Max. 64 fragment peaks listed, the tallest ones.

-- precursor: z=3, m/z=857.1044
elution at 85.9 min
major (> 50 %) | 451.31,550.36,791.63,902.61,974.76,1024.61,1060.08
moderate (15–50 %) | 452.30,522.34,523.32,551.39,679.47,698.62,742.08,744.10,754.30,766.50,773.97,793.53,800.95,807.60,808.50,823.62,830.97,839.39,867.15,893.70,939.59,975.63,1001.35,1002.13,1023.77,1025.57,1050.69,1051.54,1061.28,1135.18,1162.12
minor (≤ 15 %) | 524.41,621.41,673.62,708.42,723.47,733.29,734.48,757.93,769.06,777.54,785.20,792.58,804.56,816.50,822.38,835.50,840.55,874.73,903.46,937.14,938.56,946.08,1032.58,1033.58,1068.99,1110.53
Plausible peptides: {"(tmtpro)-ANC(triox)IDSTASAEAVFASEVK(tmtpro)": "35%"}
Measured neutral mass: 2568.291 Da
Fragment annotation: 451.31 -> y(1); 452.30 -> y(1) isotope; 550.36 -> y(2); 551.39 -> y(2) isotope; 679.47 -> y(3); 708.42 -> b(11)²⁺; 744.10 -> b(12)²⁺; 754.30 -> b(4); 766.50 -> y(4); 793.53 -> b(13)²⁺; 807.60 -> y(13)²⁺; 867.15 -> b(14)²⁺; 902.61 -> b(15)²⁺; 946.08 -> b(16)²⁺; 1060.08 -> b(18)²⁺; 1110.53 -> b(8)-H2O

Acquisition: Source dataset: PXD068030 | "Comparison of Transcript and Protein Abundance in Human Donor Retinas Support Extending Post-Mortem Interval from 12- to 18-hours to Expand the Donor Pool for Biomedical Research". Source organism: Homo sapiens. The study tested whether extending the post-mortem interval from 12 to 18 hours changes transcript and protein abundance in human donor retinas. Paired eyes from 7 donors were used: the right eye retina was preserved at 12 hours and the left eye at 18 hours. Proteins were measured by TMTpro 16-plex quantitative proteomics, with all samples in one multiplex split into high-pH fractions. The sample: material: retina (macular punch inferior to fovea); mixed in multiplex: post-mortem interval 12 h and 18 h, 7 donors; fraction: high pH fraction 21% acetonitrile. Digestion protease: trypsin. Data were collected with CID fragmentation on Orbitrap Eclipse. The fragment scans are low resolution (about ±0.5 m/z).